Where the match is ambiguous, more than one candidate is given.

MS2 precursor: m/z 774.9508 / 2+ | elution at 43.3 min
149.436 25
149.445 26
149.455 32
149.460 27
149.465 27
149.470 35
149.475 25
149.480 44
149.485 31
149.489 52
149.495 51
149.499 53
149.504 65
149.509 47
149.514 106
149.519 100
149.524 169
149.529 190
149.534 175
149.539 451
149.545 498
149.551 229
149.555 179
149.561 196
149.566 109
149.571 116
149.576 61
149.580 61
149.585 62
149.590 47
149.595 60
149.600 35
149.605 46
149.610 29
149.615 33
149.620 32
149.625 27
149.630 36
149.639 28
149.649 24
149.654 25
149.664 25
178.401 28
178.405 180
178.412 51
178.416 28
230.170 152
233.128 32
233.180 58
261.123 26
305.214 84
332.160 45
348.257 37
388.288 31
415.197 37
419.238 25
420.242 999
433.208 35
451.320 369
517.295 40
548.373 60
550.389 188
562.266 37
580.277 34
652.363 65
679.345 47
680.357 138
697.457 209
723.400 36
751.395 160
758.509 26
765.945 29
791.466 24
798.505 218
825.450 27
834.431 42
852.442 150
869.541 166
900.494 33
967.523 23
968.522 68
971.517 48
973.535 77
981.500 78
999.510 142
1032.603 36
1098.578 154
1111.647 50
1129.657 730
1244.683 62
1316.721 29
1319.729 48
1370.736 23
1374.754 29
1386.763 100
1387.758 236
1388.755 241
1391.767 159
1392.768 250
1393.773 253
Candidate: [TMTpro]-DPYATFVK[TMTpro]
Conf.: 99%
Intensity explained: 41%
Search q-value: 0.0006
Protein: Cofilin-1 (CFL1, P23528)
Order not shown by the fragments: none
Matched peaks:
- y1, 451.320
- y2, 550.389
- y3, 697.457
- y4, 798.505
- y5, 869.541
- y6, 1032.603
- y7, 1129.657
- b1, 420.242
- b2, 517.295
- b3, 680.357
- b4, 751.395
- b5, 852.442
- b6, 999.510
- b7, 1098.578
- y7-H2O, 1111.647
- b5-H2O, 834.431
- b6-H2O, 981.500
- a3, 652.363
- a4, 723.400
- a6, 971.517
- p-H2O++, 765.945
- PYA internal, 332.160
- PYAT internal, 433.208
- PYATF internal, 580.277
- PYATFV internal, 679.345
- intact tag, 305.214

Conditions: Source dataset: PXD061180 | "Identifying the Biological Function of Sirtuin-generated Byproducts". The sample material stems from Homo sapiens. Conditions of this sample: strain: HCT116; material: cell lysate; extract: soluble fraction after 48-58 °C heat gradient; multiplexed treatments: water control, O-acetyl-ADP-ribose, ADP-ribose, nicotinamide, NAD, AMP (1 mM each). The proteins had been digested by trypsin. Note that the data were acquired on Orbitrap Fusion Lumos with HCD fragmentation.